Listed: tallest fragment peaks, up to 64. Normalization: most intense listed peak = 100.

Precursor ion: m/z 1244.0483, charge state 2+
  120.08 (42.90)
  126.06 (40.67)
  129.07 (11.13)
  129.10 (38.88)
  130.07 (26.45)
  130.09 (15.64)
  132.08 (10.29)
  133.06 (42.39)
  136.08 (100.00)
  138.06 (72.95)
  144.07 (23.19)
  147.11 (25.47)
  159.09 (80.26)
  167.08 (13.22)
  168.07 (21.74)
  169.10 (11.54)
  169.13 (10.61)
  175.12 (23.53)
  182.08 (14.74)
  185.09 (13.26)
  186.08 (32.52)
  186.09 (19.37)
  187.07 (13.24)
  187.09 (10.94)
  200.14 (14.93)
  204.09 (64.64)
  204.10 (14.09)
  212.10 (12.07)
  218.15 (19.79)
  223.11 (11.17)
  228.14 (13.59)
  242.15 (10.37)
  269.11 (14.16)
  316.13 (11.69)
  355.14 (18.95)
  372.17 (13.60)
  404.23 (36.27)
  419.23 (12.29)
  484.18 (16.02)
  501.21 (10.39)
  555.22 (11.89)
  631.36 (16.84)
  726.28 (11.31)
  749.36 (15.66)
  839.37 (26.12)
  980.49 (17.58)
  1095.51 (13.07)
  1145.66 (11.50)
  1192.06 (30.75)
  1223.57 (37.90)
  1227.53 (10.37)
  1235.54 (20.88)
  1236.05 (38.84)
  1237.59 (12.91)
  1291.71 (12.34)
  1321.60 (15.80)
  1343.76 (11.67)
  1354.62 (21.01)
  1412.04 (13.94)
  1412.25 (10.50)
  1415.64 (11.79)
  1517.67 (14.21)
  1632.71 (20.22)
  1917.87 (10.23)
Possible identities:
#1 (-17.03)-QGWEAGNIDYM(+15.99)GADSFDNIWAK (prob. 0.99)
Modifications: cyclisation to pyroglutamate on the N-terminus and oxidation on M11; Theoretical neutral mass: 2486.0485 Da; Share of listed intensity explained: 38%; Bond coverage: 12 of 21; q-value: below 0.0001; Neutral mass: 2486.082 Da
Fragment ions: {"136.08": "imm. Y", "159.09": "imm. W", "120.08": "imm. F", "129.10": "y1-H2O+", "1223.57": "y11+", "404.23": "y3+", "839.37": "b8+", "147.11": "y1+", "218.15": "y2+", "355.14": "b3+", "980.49": "y8+", "631.36": "y5+", "484.18": "b4+", "130.09": "y1-NH3+", "200.14": "y2-H2O+", "1095.51": "y9+", "555.22": "b5+", "726.28": "b7+"}

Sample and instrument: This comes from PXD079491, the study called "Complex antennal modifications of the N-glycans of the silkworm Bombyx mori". The sample originates from Bombyx mori. Sample conditions: extract: HILIC glycopeptide enrichment, trypsin in-solution digest. Digestion protease: trypsin. Which instrument and fragmentation? Q Exactive HF and HCD.